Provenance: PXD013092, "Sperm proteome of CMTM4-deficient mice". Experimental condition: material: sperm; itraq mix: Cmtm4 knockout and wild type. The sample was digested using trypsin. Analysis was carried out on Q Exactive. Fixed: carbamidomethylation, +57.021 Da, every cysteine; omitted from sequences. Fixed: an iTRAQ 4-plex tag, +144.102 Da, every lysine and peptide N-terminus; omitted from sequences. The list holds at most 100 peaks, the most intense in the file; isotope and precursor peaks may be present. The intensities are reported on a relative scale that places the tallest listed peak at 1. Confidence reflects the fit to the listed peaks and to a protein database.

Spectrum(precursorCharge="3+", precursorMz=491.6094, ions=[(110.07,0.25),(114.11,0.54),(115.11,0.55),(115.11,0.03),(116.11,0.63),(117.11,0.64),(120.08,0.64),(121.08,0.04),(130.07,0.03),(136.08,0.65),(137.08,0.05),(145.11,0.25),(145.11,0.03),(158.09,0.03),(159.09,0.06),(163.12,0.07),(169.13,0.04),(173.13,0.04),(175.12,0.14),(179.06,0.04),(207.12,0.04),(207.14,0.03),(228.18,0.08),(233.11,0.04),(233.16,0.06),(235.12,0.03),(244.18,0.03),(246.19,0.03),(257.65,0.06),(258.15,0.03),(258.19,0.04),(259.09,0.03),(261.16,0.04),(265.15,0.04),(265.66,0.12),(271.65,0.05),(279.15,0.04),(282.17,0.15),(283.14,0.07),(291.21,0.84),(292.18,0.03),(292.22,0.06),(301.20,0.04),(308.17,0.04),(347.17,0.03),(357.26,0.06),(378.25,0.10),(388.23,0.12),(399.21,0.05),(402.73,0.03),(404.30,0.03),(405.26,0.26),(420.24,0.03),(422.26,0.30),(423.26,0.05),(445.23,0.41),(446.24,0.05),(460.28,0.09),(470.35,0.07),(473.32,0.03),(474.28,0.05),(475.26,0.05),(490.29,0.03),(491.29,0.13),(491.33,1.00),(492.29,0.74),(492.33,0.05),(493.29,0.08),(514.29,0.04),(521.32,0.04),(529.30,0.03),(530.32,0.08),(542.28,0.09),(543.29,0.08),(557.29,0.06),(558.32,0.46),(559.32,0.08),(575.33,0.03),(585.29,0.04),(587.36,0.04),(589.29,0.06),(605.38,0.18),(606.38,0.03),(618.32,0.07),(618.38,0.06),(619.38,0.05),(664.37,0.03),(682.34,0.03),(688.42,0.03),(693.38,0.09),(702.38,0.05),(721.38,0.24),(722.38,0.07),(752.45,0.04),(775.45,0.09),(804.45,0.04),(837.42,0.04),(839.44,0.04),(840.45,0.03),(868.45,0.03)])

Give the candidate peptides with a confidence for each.
* HYIYFLSNK: 0.99

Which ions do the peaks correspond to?
110.07 is H immonium, 114.11 is reporter, 115.11 is reporter, 115.11 is reporter, 116.11 is reporter, 117.11 is reporter, 120.08 is F immonium, 121.08 is F immonium iso1, 136.08 is Y immonium, 137.08 is Y immonium iso1, 145.11 is whole tag, 233.16 is int. FL-CO, 261.16 is int. FL, 282.17 is b1, 291.21 is y1, 292.22 is y1 iso1, 388.23 is y2-NH3, 405.26 is y2, 445.23 is b2, 446.24 is b2 iso1, 474.28 is y3-H2O, 475.26 is y3-NH3, 530.32 is a3, 558.32 is b3, 559.32 is b3 iso1, 587.36 is y4-H2O, 605.38 is y4, 606.38 is y4 iso1, 693.38 is a4, 721.38 is b4, 722.38 is b4 iso1, 752.45 is y5, 840.45 is a5, 868.45 is b5

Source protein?
Adenylate kinase 9 (Ak9, G3UYQ4), residues 1362 to 1370.